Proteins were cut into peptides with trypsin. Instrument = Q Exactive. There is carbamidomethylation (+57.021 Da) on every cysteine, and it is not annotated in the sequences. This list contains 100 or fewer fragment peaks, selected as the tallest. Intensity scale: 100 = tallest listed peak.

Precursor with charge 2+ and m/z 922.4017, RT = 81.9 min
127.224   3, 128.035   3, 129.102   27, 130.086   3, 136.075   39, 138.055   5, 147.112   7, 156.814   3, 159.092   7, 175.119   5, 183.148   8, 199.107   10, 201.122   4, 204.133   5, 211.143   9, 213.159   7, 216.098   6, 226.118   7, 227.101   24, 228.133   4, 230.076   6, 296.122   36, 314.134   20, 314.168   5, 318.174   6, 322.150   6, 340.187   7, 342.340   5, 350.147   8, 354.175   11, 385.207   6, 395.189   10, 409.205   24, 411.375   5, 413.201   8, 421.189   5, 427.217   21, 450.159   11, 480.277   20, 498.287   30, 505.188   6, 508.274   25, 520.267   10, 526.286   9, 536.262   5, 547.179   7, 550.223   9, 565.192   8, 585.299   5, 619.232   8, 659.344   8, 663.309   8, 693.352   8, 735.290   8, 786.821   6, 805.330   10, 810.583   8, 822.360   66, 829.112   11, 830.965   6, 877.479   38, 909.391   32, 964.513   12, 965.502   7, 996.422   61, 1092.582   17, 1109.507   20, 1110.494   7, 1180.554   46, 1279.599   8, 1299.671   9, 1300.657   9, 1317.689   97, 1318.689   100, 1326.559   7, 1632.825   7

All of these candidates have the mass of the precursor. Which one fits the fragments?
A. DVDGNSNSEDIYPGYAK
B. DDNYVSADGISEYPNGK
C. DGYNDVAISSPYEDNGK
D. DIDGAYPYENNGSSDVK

Choice C (DGYNDVAISSPYEDNGK). Per candidate, the matched b and y ions number 1 for A, 3 for B, 12 for C and 1 for D.

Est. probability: 99%
Identified fragments: y_7 822.360, y_9 996.422, y_11 1180.554, Y immonium 136.075, y_8 909.391, y_1-H2O 129.102, y_10 1109.507, b_4 450.159, y_7-NH3 805.330, b_7 735.290, int. PYEDN 619.232, y_12 1279.599, b_5 565.192, y_1 147.112, b_5-H2O 547.179, y_3 318.174, int. PYED 505.188, int. ISSP 385.207, y_2 204.133, y_1-NH3 130.086